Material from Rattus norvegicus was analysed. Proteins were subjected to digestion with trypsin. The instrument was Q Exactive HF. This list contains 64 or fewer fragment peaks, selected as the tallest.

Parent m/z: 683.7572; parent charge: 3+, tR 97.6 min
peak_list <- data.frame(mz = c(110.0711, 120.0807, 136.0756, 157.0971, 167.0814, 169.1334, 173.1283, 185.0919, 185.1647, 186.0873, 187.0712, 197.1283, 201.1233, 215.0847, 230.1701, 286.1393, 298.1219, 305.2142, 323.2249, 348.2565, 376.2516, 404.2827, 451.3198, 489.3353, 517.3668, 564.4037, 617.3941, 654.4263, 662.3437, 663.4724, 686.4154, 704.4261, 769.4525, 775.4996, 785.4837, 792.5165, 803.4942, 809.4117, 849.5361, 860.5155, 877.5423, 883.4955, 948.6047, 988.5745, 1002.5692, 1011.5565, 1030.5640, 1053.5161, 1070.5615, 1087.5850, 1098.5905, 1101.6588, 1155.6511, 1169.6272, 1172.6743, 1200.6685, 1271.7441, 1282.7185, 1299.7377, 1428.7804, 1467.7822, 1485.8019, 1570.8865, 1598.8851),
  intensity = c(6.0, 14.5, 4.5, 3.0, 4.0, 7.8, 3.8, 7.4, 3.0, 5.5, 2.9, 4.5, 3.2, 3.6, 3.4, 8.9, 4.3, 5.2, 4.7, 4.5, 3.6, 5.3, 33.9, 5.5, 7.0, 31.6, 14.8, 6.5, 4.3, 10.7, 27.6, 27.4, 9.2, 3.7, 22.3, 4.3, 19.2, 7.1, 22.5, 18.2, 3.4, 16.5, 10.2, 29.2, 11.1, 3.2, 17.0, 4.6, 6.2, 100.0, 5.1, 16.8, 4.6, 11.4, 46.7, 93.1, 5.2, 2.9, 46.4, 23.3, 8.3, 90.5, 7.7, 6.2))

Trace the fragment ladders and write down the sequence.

Precursor: m/z 683.7572; charge: 3+; neutral mass: 2048.250 Da.

Series: y; read from: C-terminus; start: water plus a proton (19.018):
y1 451.3198: +432.3020 = K(+304.21)
y2 564.4037: +113.0839 = L/I
y3 663.4724: +99.0687 = V
y4 792.5165: +129.0441 = E
y5 849.5361: +57.0196 = G
y6 948.6047: +99.0686 = V
Going from the last y ion to the whole peptide (MH+): 1100.65 = a stretch that the mass alone does not identify

b series read N-terminus first; origin at a proton (1.007):
b1 376.2516: +375.2443 = A with the terminal +304.21
b2 489.3353: +113.0837 = L/I
b3 617.3941: +128.0588 = Q
b4 704.4261: +87.0320 = S
b5 803.4942: +99.0681 = V
b6 860.5155: +57.0213 = G
b7 988.5745: +128.0590 = Q
b8 1101.6588: +113.0843 = L/I

The matching sequence is (+304.21)-ALQSVGQIVGEVLK(+304.21), which has a calculated mass of 2048.249 Da. Telling L from I takes more than these masses.

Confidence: almost certain, 99%
What each peak is: {"286.1393": "internal VGE", "305.2142": "tag ion", "348.2565": "a1", "376.2516": "b1", "451.3198": "y1", "489.3353": "b2", "564.4037": "y2", "617.3941": "b3", "663.4724": "y3", "686.4154": "b4-H2O", "704.4261": "b4", "775.4996": "a5", "785.4837": "b5-H2O", "792.5165": "y4", "803.4942": "b5", "849.5361": "y5", "860.5155": "b6", "948.6047": "y6", "988.5745": "b7", "1101.6588": "b8"}